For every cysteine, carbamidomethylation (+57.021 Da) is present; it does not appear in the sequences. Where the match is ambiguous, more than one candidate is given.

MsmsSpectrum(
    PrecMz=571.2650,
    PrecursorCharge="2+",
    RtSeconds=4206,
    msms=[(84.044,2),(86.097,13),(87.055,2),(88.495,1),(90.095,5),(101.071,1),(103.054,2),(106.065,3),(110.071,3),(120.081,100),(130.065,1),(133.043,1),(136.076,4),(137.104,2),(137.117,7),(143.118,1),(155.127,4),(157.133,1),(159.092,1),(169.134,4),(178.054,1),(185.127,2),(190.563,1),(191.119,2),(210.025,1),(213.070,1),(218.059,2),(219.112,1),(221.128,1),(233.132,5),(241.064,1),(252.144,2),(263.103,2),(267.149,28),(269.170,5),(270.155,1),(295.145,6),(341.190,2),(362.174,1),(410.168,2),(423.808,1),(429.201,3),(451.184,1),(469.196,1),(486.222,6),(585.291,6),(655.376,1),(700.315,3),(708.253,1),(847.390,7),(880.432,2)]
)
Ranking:
* FFFDVGCNK(+8): 0.99
Modified residues: a heavy SILAC label on K9
Monoisotopic mass: 1140.5154 Da
Bond coverage: 7 of 8
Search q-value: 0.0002
Protein: Transcriptional regulator protein Pur-beta (PURB, Q96QR8)
Position in protein: 232-240
Organism: Homo sapiens
Precursor neutral mass: 1140.515 Da
Ions assigned:
120.081 imm. F
267.149 a2
137.117 y1-H2O
847.390 y7
295.145 b2
486.222 y4
585.291 y5
269.170 y2
155.127 y1
700.315 y6
429.201 y3
263.103 internal-FD
218.059 internal-GC
252.144 y2-NH3
87.055 imm. N
133.043 imm. C(cam)
469.196 y4-NH3
362.174 internal-FDV

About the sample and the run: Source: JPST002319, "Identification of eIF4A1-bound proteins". The sample material stems from Homo sapiens. Conditions of this sample: strain: HEK293; material: cells; extract: streptavidin pulldown; silac mix: light naive cells vs heavy SBP-tagged eIF4A1-expressing cells. Protease used: trypsin. MS used: Q Exactive.